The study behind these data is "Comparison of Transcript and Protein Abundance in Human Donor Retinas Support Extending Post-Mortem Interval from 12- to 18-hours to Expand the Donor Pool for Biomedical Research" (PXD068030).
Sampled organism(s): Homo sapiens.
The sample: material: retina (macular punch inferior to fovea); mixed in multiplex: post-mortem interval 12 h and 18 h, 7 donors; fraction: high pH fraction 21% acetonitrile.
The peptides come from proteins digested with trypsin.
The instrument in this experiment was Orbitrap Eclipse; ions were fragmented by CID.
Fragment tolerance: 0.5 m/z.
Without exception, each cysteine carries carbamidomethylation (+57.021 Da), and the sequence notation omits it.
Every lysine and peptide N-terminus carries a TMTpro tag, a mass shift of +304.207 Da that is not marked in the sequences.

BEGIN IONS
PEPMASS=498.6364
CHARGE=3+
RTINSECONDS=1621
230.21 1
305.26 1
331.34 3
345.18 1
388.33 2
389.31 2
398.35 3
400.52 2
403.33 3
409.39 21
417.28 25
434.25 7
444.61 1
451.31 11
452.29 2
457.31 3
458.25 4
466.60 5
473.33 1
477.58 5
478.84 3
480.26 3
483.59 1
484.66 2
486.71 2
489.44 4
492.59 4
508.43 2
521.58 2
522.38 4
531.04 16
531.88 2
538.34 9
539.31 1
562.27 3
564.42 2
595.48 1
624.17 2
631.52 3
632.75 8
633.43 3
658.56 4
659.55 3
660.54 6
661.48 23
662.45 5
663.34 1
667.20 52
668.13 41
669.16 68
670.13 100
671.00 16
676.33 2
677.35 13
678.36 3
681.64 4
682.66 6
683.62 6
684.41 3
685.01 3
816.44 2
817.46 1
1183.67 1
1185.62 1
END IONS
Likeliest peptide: EQDRPLK 99%
Modifications: only the fixed ones; Monoisotopic mass: 1492.8859 Da; Precursor mass error: +1.0 ppm; Bonds covered: 5 of 6; Observed mass: 1492.887 Da; Specificity: one end was not made by the enzyme
Assigned peaks: y3(2+) at 331.34 | y4(2+) at 409.39 | b4(2+) at 417.28 | y1 at 451.31 | y1 M+1 at 452.29 | y6(2+) at 531.04 | b2 at 562.27 | y3 at 661.48 | y3 M+1 at 662.45 | b3 at 677.35 | b3 M+1 at 678.36 | b4-17 at 816.44